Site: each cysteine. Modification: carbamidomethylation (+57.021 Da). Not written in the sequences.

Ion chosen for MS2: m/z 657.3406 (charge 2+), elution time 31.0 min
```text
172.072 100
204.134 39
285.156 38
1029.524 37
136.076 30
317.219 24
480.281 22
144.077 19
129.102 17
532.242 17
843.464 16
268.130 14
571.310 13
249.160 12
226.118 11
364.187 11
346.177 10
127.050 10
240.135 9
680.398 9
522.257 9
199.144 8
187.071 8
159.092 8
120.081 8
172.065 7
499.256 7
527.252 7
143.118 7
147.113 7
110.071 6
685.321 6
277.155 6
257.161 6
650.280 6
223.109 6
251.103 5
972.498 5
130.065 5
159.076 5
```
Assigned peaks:
147.113	y1
204.134	y2
317.219	y3
480.281	y4
680.398	y6
843.464	y7
972.498	y8
1029.524	y9
172.072	b2
285.156	b3
129.102	y1-H2O
268.130	b3-NH3
144.077	a2
257.161	a3
159.076	internal GE-CO
187.071	internal GE
223.109	internal YS-CO
249.160	internal LY-CO
251.103	internal YS
277.155	internal LY
346.177	internal YSL-H2O
364.187	internal YSL
527.252	internal YSLY
136.076	imm(Y)
Candidate peptides:
1. NGIGEYSLYIGK (99%)
Modified residues: none; Formula: C60H92N14O19; Theoretical neutral mass: 1312.6663 Da; Mass error: +0.3 ppm; Explained intensity: 77%; Observed mass: 1312.667 Da; Order not fixed by the main ion series: N1-G2, S7-L8

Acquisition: Digestion was done with trypsin. Instrument = Q Exactive.